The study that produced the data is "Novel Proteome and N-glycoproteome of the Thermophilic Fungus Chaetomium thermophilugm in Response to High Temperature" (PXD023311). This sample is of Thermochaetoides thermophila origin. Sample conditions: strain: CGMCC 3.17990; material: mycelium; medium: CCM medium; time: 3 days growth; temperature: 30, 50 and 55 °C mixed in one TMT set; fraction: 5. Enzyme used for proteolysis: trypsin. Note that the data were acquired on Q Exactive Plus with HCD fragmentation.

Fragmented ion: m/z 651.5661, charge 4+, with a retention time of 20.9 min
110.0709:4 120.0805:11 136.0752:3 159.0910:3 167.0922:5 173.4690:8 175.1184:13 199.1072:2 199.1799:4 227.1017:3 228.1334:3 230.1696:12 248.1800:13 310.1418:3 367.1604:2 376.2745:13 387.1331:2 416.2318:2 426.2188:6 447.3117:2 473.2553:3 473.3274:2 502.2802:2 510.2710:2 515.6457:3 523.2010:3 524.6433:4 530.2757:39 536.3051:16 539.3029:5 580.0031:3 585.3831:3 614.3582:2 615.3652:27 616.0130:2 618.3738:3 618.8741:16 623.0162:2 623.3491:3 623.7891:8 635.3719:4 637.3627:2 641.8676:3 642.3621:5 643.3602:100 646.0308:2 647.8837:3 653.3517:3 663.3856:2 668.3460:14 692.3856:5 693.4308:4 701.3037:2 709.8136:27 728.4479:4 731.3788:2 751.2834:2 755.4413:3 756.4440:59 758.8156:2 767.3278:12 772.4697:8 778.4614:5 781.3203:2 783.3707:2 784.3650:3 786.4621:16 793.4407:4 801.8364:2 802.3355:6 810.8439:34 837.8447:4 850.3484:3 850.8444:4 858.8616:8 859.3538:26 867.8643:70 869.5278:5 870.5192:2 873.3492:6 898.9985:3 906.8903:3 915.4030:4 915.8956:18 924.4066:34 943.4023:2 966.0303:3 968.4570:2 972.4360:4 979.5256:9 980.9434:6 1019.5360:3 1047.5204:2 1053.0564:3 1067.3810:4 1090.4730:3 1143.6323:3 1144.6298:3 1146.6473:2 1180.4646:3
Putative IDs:
1) (tmt)-GEGGILLNSDGDRFC(cam)DELGH(cam)R | 0.75
2) something else | 0.25
Observed mass: 2602.235 Da
Annotation:
y1 +R: 175.1184
y3 +GH(cam): 426.2188
y4 +L: 539.3029
y5 +E: 668.3460
y6 +D: 783.3707
y7 +C(cam): 943.4023
y8 +F: 1090.4730
y9++ +R: 623.7891
y11++ +GD: 709.8136
y12++ +D: 767.3278
y13++ +S: 810.8439
y14++ +N: 867.8643
y15++ +L: 924.4066
y16++ +L: 980.9434
b2 +(tmt)-GE: 416.2318
b3 +G: 473.2553
b4 +G: 530.2757
b5 +I: 643.3602
b6 +L: 756.4440
b7 +L: 869.5278
b16++: 968.4570
y11-NH3++: 701.3037
y12-NH3++: 758.8156
y13-H2O++: 801.8364
y13-NH3++: 802.3355
y14-H2O++: 858.8616
y14-NH3++: 859.3538
y15-H2O++: 915.4030
y15-NH3++: 915.8956
y16-NH3++: 972.4360
a4: 502.2802
a5: 615.3652
a6: 728.4479
LN internal: 228.1334
immonium H: 110.0709
immonium F: 120.0805
cleaved tag: 230.1696